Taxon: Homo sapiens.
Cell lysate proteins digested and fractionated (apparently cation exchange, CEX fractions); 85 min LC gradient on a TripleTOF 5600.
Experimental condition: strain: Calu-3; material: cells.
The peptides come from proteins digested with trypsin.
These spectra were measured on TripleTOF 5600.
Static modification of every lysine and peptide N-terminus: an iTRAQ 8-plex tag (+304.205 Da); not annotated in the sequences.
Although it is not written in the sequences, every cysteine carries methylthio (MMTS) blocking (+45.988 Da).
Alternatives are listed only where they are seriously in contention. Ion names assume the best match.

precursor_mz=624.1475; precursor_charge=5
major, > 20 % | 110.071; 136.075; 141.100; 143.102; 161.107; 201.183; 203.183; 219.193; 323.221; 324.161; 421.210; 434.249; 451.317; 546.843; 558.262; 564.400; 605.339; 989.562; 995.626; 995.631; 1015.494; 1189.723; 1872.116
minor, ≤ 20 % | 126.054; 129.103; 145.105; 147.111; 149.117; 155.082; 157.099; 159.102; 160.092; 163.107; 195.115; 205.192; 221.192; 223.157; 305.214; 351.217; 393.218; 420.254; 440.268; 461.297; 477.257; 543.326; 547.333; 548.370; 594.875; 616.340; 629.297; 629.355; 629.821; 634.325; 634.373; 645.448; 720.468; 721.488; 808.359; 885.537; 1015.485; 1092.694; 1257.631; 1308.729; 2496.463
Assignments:
451.317: y1 +K
548.370: y2 +P
323.221: y3^2 +P
995.631: y6 +PPR
1092.694: y7 +P
546.843: y7^2
1189.723: y8 +P
434.249: b1 +E
547.333: b2 +L
634.373: b3 +S
1015.494: b6 +HED
1257.631: b8 +LE
421.210: int EPPP
558.262: int PPPEH
110.071: imm(H)
305.214: cleaved tag
First choice: ELSHEDLEPPPEHIPPPPRPPK
ID confidence: near certain
Precursor error: +3.1 ppm
Matched intensity: 35%
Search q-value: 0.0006
Protein match: Tyrosine-protein phosphatase non-receptor type 1 (PTPN1, P18031)
Position in protein: 293-314
Taxon: Homo sapiens
Order not shown by the fragments: H4-D6, L7-E8, P9-I14, P17-R19